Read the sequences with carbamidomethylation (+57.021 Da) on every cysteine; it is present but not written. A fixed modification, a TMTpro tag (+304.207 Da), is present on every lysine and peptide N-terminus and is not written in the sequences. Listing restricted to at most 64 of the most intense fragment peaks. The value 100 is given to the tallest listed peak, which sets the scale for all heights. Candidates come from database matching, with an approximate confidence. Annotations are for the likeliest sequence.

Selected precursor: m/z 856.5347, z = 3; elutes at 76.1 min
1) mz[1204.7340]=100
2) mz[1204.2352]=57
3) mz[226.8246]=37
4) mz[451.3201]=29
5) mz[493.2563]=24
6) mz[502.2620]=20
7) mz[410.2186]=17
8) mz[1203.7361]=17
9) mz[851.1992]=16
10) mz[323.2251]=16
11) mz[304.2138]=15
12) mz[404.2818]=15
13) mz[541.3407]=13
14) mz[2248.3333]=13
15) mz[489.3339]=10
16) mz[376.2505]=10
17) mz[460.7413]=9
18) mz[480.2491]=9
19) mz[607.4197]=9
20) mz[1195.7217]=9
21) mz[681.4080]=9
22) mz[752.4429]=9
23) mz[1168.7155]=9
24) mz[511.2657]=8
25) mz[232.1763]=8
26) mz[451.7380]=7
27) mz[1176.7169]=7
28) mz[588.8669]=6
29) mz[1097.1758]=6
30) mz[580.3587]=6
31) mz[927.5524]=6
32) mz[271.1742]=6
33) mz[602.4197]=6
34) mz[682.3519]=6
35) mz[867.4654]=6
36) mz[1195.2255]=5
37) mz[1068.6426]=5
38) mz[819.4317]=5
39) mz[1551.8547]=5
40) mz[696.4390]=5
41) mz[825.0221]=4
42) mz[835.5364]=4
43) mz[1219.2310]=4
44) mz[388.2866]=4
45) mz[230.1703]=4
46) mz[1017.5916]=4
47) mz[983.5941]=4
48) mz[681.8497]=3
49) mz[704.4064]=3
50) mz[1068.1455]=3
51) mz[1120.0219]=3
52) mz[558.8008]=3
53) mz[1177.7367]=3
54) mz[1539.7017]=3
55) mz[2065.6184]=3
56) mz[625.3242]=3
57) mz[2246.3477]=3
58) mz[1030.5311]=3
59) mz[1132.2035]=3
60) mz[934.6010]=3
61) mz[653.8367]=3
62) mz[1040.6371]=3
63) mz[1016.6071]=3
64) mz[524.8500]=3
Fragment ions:
| m/z | ion |
|---|---|
| 451.32 | y_1 |
| 304.21 | y_2++ |
| 489.33 | b_2 |
| 376.25 | b_1 |
| 607.42 | y_2 |
| 752.44 | b_8-NH3++ |
| 1176.72 | y_7 |
| 588.87 | y_7++ |
| 580.36 | y_7-NH3++ |
| 602.42 | b_3 |
| 696.44 | b_7++ |
| 835.54 | y_4 |
| 983.59 | y_11++ |
| 934.60 | y_5 |
Peptide: ALLLKEDEIVIDRK
Confidence: confident, 99%
Mods: only the fixed ones
Elemental formula: C98[13C]21H206N22[15N]6O32
Intensity explained: 19%
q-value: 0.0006
Precursor neutral mass: 2566.582 Da
Order taken from the database: L4-D7, E8-I9, I11-D12

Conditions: Proteins were proteolysed with trypsin. MS used: Orbitrap Fusion Lumos.